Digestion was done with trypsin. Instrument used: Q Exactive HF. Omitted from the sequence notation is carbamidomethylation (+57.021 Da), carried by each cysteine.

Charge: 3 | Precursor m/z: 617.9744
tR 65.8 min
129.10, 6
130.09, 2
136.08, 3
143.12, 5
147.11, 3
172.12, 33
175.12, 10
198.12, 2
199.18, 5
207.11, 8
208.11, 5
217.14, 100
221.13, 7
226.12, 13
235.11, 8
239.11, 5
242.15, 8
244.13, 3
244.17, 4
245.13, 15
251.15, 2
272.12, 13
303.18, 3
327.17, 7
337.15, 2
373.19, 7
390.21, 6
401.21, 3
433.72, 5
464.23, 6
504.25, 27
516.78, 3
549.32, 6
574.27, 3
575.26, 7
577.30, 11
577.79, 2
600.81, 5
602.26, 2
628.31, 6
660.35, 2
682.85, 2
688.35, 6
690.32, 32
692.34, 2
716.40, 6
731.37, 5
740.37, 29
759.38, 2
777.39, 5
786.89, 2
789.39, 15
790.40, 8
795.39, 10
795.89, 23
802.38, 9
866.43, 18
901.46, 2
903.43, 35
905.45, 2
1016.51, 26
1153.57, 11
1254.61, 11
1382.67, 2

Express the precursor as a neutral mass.
Using (m/z − 1.00728) × 3, the mass is 1850.901 Da.

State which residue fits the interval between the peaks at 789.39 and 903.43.
Delta = 114.04; match: asparagine (N) (residue mass 114.04).

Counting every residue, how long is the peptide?
Length: 17 residues.

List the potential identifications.
MIQPQTHLNVADNSGAR
Probability correct: 0.99

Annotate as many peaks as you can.
175.12 [y1]; 198.12 [QP-CO internal]; 217.14 [a2]; 226.12 [QP internal]; 239.11 [TH internal]; 242.15 [IQ internal]; 245.13 [b2]; 251.15 [HL internal]; 303.18 [y3]; 327.17 [PQT internal]; 373.19 [b3]; 390.21 [y4]; 504.25 [y5]; 602.26 [y6-NH3]; 690.32 [y7]; 731.37 [y14-H2O^2]; 740.37 [y14^2]; 789.39 [y8]; 795.39 [y15-H2O^2]; 795.89 [y15-NH3^2]; 903.43 [y9]; 1016.51 [y10]; 1153.57 [y11]; 1254.61 [y12]; 1382.67 [y13]